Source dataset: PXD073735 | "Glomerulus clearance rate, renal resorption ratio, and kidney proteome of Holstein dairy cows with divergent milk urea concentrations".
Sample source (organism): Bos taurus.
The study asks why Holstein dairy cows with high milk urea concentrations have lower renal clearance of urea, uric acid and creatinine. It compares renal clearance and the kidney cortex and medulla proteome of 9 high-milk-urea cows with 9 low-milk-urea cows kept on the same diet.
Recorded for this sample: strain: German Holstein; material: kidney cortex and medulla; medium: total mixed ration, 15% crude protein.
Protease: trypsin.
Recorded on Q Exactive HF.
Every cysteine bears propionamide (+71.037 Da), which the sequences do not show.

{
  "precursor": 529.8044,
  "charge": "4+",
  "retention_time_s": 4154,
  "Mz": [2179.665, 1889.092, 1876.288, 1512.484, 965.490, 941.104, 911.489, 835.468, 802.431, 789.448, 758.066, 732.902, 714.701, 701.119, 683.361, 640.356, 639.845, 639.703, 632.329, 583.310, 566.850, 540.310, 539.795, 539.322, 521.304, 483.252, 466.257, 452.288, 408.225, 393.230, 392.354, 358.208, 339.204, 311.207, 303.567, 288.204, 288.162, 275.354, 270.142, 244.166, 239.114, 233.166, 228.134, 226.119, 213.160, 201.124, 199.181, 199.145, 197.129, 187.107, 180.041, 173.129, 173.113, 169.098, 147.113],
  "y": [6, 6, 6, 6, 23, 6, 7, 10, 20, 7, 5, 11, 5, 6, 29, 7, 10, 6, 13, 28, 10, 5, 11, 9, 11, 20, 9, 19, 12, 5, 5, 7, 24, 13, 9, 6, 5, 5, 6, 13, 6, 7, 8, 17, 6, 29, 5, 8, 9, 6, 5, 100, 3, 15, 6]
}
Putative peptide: SLPAGILVSLSIYGLHHNPK
Confidence in the match: very strong
Modified residues: none
Calculated monoisotopic mass: 2115.1841 Da
Matched intensity: 69%
Cleavages seen: 13 of 19
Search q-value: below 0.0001
Observed mass: 2115.188 Da
Residues the ladder does not order: S1-L2, P3-I6, G14-L15
Annotation: 147.11 -> y1 | 169.10 -> internal-PA | 173.13 -> a2 | 187.11 -> internal-VS | 201.12 -> b2 | 213.16 -> internal-LV | 226.12 -> internal-PAG | 244.17 -> y2 | 339.20 -> internal-LPAG | 358.21 -> y3 | 408.23 -> b5-H2O | 452.29 -> internal-PAGIL | 483.25 -> y8++ | 521.30 -> b6-H2O | 539.32 -> b6 | 539.80 -> y9++ | 583.31 -> y10++ | 632.33 -> y5 | 639.85 -> y11++ | 683.36 -> y12++ | 732.90 -> y13++ | 789.45 -> y14++ | 802.43 -> y7 | 965.49 -> y8